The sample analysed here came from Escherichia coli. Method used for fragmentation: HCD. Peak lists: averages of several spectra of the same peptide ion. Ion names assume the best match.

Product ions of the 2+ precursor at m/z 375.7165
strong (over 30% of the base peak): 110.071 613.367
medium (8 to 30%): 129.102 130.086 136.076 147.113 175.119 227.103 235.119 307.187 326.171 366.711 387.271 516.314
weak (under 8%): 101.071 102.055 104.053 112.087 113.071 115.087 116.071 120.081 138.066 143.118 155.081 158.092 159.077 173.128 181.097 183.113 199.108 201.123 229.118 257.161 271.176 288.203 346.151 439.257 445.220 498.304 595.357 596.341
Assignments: immonium H = 110.071; y1-H2O = 129.102; y1-NH3 = 130.086; y1 = 147.113; b2 = 235.119; y3-H2O = 257.161; y7^2 = 307.187; prec-H2O^2 = 366.711; y6 = 516.314; y7-NH3 = 596.341; y7 = 613.367
Peptide: HPAIGAGK - probable, 90%
PTMs: none | Monoisotopic mass: 749.4184 Da | Intensity explained: 64% | Bonds covered: 3 of 7 | Protein's organism: Escherichia coli | Order not fixed by the main ion series: A3-G7